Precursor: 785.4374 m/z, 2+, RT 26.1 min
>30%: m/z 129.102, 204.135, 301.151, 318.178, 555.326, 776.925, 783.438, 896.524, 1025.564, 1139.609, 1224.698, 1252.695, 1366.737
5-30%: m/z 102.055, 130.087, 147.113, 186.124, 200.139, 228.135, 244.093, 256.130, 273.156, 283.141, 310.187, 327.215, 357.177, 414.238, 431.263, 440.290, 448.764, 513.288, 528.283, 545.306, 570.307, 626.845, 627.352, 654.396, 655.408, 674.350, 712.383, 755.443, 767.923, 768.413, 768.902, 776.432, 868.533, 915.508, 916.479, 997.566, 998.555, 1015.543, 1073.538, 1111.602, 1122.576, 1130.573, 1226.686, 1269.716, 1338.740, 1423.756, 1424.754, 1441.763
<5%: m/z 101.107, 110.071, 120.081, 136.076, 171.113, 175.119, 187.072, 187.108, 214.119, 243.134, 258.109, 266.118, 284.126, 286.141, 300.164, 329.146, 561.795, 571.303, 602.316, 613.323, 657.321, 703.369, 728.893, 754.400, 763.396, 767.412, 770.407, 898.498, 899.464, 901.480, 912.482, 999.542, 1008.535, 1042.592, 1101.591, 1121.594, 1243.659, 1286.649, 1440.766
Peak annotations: {"imm K": 101.107, "imm E": 102.055, "y1-H2O": 129.102, "y1-NH3": 130.087, "y1": 147.113, "b2": 171.113, "y2-H2O": 186.124, "y2-NH3": 187.108, "internal-NI-CO": 200.139, "y2": 204.135, "internal-NI": 228.135, "internal-EL": 243.134, "internal-EN": 244.093, "y3-NH3": 301.151, "b3-NH3": 310.187, "y3": 318.178, "b3": 327.215, "y4-NH3": 414.238, "y4": 431.263, "b8++": 448.764, "b9++": 513.288, "y5-NH3": 528.283, "y5": 545.306, "b5": 555.326, "b10-NH3++": 561.795, "b10++": 570.307, "y11-H2O++": 613.323, "b11++": 626.845, "b11++ iso1": 627.352, "b6": 654.396, "y6-NH3": 657.321, "y6": 674.350, "b13++": 712.383, "y13++": 728.893, "a7": 755.443, "y7-NH3": 770.407, "parent-H2O++": 776.432, "parent-NH3++": 776.925, "b7": 783.438, "a8": 868.533, "b8": 896.524, "y8": 916.479, "a9": 997.566, "b9-NH3": 1008.535, "y9": 1015.543, "b9": 1025.564, "b10-H2O": 1121.594, "b10-NH3": 1122.576, "y10": 1130.573, "b10": 1139.609, "a11": 1224.698, "y11": 1243.659, "b11": 1252.695, "a12": 1338.740, "b12": 1366.737, "b13": 1423.756, "b13 iso1": 1424.754}
Best candidate: IGRIDVELENINGK (0.99)
Modifications: none
Formula: C67H116N20O23
Intensity explained: 84%
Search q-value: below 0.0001
Protein: DNA primase DnaG (dnaG, Q6LXR3)
Species: Methanococcus maripaludis
Observed mass: 1568.860 Da
Probable second peptide in the scan: AVDAAWGAEVPSAAEK, 2+, precursor 786.39. Ions: b3 286.141, b4 357.177, y6 602.316, y13 1286.649

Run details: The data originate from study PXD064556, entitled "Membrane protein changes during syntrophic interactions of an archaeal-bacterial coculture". Species in the dataset: Nitratidesulfovibrio vulgaris str. Hildenborough and Methanococcus maripaludis S2. Experimental condition: treatment: monoculture; material: whole cells; medium: CCMA medium, anaerobic, 37 °C; time: stationary phase. The peptides come from proteins digested with trypsin. The instrument was Orbitrap Exploris 480, and the fragmentation method was HCD.